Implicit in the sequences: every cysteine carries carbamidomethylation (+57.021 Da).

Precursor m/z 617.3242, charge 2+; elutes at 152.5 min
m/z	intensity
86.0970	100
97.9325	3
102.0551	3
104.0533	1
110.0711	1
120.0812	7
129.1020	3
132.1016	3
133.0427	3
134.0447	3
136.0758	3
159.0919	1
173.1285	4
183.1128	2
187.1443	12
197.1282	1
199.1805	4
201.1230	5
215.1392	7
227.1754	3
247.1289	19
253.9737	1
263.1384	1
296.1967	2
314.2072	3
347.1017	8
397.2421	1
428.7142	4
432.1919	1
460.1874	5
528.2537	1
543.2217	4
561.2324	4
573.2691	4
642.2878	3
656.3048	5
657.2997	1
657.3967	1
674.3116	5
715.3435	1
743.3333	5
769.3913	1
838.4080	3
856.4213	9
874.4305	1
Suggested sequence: TICGEILSLLD
Confidence in the match: very strong, 99%
Modifications: only the fixed ones | Molecular formula: C53H92N12O19S | Calculated monoisotopic mass: 1232.6322 Da | Explained intensity: 81% | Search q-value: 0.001 | Protein match: 14-3-3 domain-containing protein (NEMVEDRAFT_v1g104509, A7S4S2) | Location: 96-106 | Observed mass: 1232.634 Da
Identified fragments: 134.0447 (y1 +D), 247.1289 (y2 +L), 215.1392 (b2 +TI), 432.1919 (b4 +CG), 561.2324 (b5 +E), 674.3116 (b6 +I), 874.4305 (b8 +LS), 197.1282 (b2-18), 543.2217 (b5-18), 656.3048 (b6-18), 769.3913 (b7-18), 856.4213 (b8-18), 187.1443 (a2), 173.1285 (int(LS-28)), 183.1128 (int(LS-18)), 199.1805 (int(IL-28)), 201.1230 (int(LS)), 227.1754 (int(IL)), 296.1967 (int(ILS-18)), 314.2072 (int(ILS)), 347.1017 (int(CGE)), 460.1874 (int(ICGE)), 86.0970 (immonium L/I), 102.0551 (immonium E), 133.0427 (immonium C(cam))

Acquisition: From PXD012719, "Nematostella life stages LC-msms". In terms of species, the sample is from Nematostella vectensis. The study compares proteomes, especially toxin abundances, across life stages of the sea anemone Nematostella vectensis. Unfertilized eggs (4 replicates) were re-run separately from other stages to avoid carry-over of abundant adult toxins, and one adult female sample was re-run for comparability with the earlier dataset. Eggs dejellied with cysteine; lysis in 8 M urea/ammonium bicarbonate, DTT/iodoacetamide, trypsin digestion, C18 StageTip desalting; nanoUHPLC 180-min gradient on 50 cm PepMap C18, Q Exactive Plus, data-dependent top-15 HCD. Enzymatic digestion was performed using trypsin. For these spectra the fragmentation method was HCD.